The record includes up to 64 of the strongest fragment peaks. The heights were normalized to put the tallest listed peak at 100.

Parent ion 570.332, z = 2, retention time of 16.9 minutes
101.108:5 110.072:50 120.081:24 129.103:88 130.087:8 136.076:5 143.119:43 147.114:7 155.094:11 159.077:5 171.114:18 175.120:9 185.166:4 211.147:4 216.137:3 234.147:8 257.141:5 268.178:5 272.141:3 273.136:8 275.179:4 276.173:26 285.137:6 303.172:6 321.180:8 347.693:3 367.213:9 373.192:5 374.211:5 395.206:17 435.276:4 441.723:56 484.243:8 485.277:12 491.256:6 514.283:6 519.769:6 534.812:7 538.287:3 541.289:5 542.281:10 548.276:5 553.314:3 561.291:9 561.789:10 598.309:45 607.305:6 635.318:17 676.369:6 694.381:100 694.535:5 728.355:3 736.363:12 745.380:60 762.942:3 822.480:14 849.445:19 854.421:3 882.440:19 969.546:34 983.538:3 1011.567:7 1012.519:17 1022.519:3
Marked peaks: y1 147.114 | y2 234.147 | y3 321.180 | y4 484.243 | y6 694.381 | y6++ 347.693 | y7 822.480 | y8 969.546 | y8++ 485.277 | y9++ 534.812 | b2 171.114 | y1-H2O 129.103 | y1-NH3 130.087 | y2-H2O 216.137 | y3-H2O 303.172 | y6-H2O 676.369 | a2 143.119 | PLY internal 374.211 | PLYSS internal 548.276 | K immonium 101.108 | F immonium 120.081 | Y immonium 136.076
Interpretation: AVFKPLYSSK (prob. 99%)
PTMs: none; Calculated mass: 1138.6386 Da; Bond coverage: 8 of 9; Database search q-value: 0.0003; From protein: ATP-grasp family protein (C3Y92_08250, A0A4V0YQR5); Residues: 138-147; Residues whose order the peaks leave open: P5-L6

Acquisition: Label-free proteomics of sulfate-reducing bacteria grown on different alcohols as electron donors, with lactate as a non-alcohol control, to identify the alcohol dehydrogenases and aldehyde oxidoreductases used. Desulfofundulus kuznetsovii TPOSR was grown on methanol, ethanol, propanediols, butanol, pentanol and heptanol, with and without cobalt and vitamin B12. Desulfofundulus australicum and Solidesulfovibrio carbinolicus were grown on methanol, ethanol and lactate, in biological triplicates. Recorded for this sample: material: cells; genotype: wild type; treatment: electron donor: ethanol; dose: 20 mM; medium: sulfate basal medium with cobalt and vitamin B12; time: mid-exponential phase. Cleavage enzyme: trypsin. The spectra come from Orbitrap Exploris 480, and fragmentation was by HCD.